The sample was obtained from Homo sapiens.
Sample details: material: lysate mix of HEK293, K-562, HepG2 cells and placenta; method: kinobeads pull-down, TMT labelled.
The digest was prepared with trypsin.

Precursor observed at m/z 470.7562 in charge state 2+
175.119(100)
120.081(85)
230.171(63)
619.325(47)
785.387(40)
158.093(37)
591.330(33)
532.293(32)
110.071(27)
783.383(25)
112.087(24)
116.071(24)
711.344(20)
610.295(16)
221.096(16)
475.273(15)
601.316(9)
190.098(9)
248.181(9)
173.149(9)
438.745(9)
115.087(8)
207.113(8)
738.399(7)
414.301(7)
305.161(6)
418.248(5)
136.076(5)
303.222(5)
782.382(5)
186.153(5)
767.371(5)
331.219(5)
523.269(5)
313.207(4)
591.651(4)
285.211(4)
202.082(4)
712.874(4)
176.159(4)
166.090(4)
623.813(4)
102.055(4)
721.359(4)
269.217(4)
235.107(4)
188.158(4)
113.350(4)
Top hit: [+229.1629]-TSGGSFR
How sure: 99%
PTMs: a TMT 6/10/11-plex tag on the N-terminus
Formula: C37[13C]4H66N11[15N]O13
Calculated mass: 939.4977 Da
Intensity explained: 64%
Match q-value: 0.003
Protein: Keratin, type II cytoskeletal 5 (KRT5, P13647)
Protein positions: 78-84
Observed mass: 939.498 Da
Order taken from the database: none
Assignments:
| m/z | ion |
|---|---|
| 112.087 | immonium R-NH3 |
| 120.081 | immonium F |
| 158.093 | y1-NH3 |
| 175.119 | y1 |
| 202.082 | int(SGG) |
| 207.113 | int(SF-CO) |
| 230.171 | whole tag |
| 235.107 | int(SF) |
| 303.222 | a1 |
| 305.161 | y2-NH3 |
| 331.219 | b1 |
| 418.248 | b2 |
| 475.273 | b3 |
| 523.269 | y5 |
| 532.293 | b4 |
| 591.330 | a5 |
| 601.316 | b5-H2O |
| 610.295 | y6 |
| 619.325 | b5 |